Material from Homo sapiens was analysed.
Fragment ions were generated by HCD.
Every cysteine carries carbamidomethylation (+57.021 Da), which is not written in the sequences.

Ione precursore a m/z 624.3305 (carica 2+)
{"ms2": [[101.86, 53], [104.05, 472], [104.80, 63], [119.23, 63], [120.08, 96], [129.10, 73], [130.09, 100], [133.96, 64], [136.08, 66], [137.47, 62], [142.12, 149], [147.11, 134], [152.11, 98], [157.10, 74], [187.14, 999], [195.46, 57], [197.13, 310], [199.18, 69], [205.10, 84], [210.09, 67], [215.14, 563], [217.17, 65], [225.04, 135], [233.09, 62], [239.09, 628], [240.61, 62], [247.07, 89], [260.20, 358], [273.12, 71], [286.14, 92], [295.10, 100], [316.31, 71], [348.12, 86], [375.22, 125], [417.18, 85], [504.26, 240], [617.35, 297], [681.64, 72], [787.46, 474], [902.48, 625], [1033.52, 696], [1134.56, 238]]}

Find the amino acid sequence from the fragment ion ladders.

Precursor record: m/z 624.3305 | charge 2+ | neutral mass 1246.646 Da.

y ladder from the C-terminus, baseline water + proton = 19.018:
y1 147.11: +128.09 = K
y2 260.20: +113.09 = L/I
y3 375.22: +115.02 = D
y4 504.26: +129.04 = E
y5 617.35: +113.09 = L/I
y7 787.46: +170.11 = tentatively A + V, or G + L/I, order unknown
y8 902.48: +115.02 = D
y9 1033.52: +131.04 = M
Last y ion to whole peptide (MH+): 214.13 = tentatively L/I + T, order unknown

Putting the steps together: [214.13 Da]MD[170.11 Da]LEDLK. This is not a full sequence. Mass does not tell L from I, so L stands for either.

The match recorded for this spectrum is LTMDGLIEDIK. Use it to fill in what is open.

The gap of 214.13 is LT, calculated 214.132.
The gap of 170.11 is GL, calculated 170.106.
Its calculated mass is 1246.648 Da, and the precursor gives 1246.646.

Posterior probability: 0.99
Marked peaks:
mz,ion
104.05,M immonium
129.10,y1-H2O
130.09,y1-NH3
147.11,y1
187.14,a2
197.13,b2-H2O
205.10,int TM-CO
215.14,b2
233.09,int TM
247.07,int MD
260.20,y2
286.14,int DGL
348.12,int TMD
375.22,y3
417.18,int MDGL
504.26,y4
617.35,y5
787.46,y7
902.48,y8
1033.52,y9